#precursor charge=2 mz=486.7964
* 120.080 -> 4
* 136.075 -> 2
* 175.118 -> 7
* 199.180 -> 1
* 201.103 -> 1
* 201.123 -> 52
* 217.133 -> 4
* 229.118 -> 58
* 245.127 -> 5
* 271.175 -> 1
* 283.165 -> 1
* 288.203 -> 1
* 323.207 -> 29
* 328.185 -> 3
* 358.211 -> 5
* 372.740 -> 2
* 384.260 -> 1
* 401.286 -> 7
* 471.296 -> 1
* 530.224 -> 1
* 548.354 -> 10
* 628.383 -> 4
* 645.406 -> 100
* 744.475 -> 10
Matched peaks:
120.080 imm. F
175.118 y1+
201.123 a2+
217.133 int PF-CO
229.118 b2+
245.127 int PF
271.175 y2-NH3+
288.203 y2+
323.207 y5++
328.185 b3+
358.211 int PFL
372.740 y6++
384.260 y3-NH3+
401.286 y3+
471.296 int PFLI
548.354 y4+
628.383 y5-NH3+
645.406 y5+
744.475 y6+
Rank 1: DLVPFLIR (firm)
PTMs: none
Matched intensity: 98%
Backbone bonds with an ion: 6 of 7
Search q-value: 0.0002
Measured neutral mass: 971.578 Da

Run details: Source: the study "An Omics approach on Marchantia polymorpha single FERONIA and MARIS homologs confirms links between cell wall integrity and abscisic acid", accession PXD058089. Material from Marchantia polymorpha was analysed. Digested with trypsin. Fragmentation was carried out by HCD, with Q Exactive Plus as the instrument.